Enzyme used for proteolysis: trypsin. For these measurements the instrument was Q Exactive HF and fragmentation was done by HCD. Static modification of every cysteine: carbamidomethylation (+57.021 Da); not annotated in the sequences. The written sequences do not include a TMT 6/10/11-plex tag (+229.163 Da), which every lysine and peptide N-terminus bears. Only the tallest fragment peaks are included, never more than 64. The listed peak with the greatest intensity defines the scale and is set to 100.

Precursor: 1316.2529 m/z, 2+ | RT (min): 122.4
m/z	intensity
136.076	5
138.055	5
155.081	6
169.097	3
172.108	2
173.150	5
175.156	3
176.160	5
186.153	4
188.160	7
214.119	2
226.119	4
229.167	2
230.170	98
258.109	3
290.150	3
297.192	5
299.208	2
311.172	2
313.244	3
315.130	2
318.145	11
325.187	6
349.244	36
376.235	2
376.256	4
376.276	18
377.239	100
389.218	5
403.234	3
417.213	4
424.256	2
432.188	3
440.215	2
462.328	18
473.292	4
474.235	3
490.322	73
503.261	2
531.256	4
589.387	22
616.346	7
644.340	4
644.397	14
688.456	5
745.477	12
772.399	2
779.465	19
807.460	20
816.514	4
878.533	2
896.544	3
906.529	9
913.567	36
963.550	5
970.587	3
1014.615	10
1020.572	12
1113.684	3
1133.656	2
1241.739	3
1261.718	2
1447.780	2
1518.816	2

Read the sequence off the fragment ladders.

In neutral form, the 2+ precursor at m/z 1316.2529 has a mass of 2630.491 Da.

y-ion series, C-terminus onward, starting at 19.018 (water plus a proton):
y1 376.276: +357.258 = K(+229.16)
y3 589.387: +213.111 = possibly G + R, or N + V (order not shown)
y4 688.456: +99.069 = V
y5 745.477: +57.021 = G
y6 816.514: +71.037 = A
y7 913.567: +97.053 = P
y8 1014.615: +101.048 = T
y9 1113.684: +99.069 = V
y? 1241.739: +128.055 = possibly Q, or A + G (order not shown)
Spacing between the final y ion and MH+: 1389.76 = a gap (residues unknown)

b ions in order from the N-terminus, measured from a proton (1.007):
b1 377.239: +376.232 = F with the terminal +229.16
b2 490.322: +113.083 = L/I
b4 644.397: +154.075 = possibly G + P (order not shown)
b5 807.460: +163.063 = Y
b6 906.529: +99.069 = V
b7 963.550: +57.021 = G
b8 1020.572: +57.022 = G
b9 1133.656: +113.084 = L/I
b10 1261.718: +128.062 = Q
b? 1447.780: +186.062 = possibly W, or A + D, or E + G (order not shown)
b? 1518.816: +71.036 = A

Across the two ladders, b 1261.718 to the complement of y 1241.739: 129.05 = E
Across the two ladders, b 1447.780 to the complement of y 1241.739: 57.01 = G

These steps get as far as FL<gap 154.075>YVGGLQEGAVTPAGV<gap 213.111>K, leaving the gaps open. L stands for leucine or isoleucine, which have the same mass.

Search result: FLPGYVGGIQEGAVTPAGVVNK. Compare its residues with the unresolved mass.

154.075 Da is PG, whose residues add up to 154.074.
213.111 Da is VN, whose residues add up to 213.111.
Whole peptide: calculated 2630.484 Da, measured 2630.491.

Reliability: confident
Identified fragments: 136.076: imm(Y) | 155.081: int. PG | 169.097: int. PA | 214.119: int. VN | 226.119: int. PAG | 230.170: cleaved tag | 258.109: int. QE | 315.130: int. QEG | 318.145: int. PGY | 325.187: int. PAGV | 349.244: a1 | 376.276: y1 | 377.239: b1 | 417.213: int. PGYV | 424.256: int. PAGVV | 462.328: a2 | 473.292: y2-NH3 | 474.235: int. PGYVG | 490.322: b2 | 531.256: int. PGYVGG | 589.387: y3 | 644.397: b4 | 688.456: y4 | 745.477: y5 | 779.465: a5 | 807.460: b5 | 816.514: y6 | 878.533: a6 | 896.544: y7-NH3 | 906.529: b6 | 913.567: y7 | 963.550: b7 | 1014.615: y8 | 1020.572: b8 | 1113.684: y9 | 1133.656: b9 | 1241.739: y11 | 1261.718: b10 | 1447.780: b12 | 1518.816: b13